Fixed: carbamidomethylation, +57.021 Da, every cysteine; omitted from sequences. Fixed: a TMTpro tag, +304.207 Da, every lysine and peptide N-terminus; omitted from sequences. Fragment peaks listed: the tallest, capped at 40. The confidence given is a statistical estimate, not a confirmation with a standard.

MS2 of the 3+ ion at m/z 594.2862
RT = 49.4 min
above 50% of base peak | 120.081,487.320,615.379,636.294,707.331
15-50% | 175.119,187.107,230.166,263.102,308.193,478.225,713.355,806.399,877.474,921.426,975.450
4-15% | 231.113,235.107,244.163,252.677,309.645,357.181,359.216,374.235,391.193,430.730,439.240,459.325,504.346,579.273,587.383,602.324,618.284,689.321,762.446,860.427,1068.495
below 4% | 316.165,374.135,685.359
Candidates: {"S[Phospho]LQFDVAGTSSER": 0.99}
Mods: phosphorylation on S1; Formula: C66[13C]7H119N18[15N]2O29P; Calculated mass: 1779.8365 Da; Intensity explained: 79%; Backbone bonds with an ion: 9 of 12; From protein: Centrosome-associated protein 350 (CEP350, Q5VT06); Protein positions: 1265-1277; Precursor neutral mass: 1779.837 Da; Order taken from the database: S1-Q3, S11-E12
Assignments:
y1: 175.119
y3: 391.193
y4: 478.225
y5: 579.273
y6: 636.294
y7: 707.331
y8: 806.399
y9: 921.426
y10: 1068.495
b3: 713.355
b4: 860.427
b5: 975.450
y6-H2O: 618.284
y6-H2O++: 309.645
y7-H2O: 689.321
b2-H3PO4: 487.320
b3-H3PO4: 615.379
b4-H3PO4: 762.446
b5-H3PO4: 877.474
a3: 685.359
internal-FD-CO: 235.107
internal-FD: 263.102
immonium F: 120.081

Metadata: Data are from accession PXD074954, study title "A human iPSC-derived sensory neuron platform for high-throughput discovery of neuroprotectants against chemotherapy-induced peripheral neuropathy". The origin of the sample is Homo sapiens. Sample details: run type: fraction series; extract: Fe-NTA phosphopeptide enrichment; fraction: 2. Digested with trypsin. Instrument: Orbitrap Ascend (fragmentation by HCD).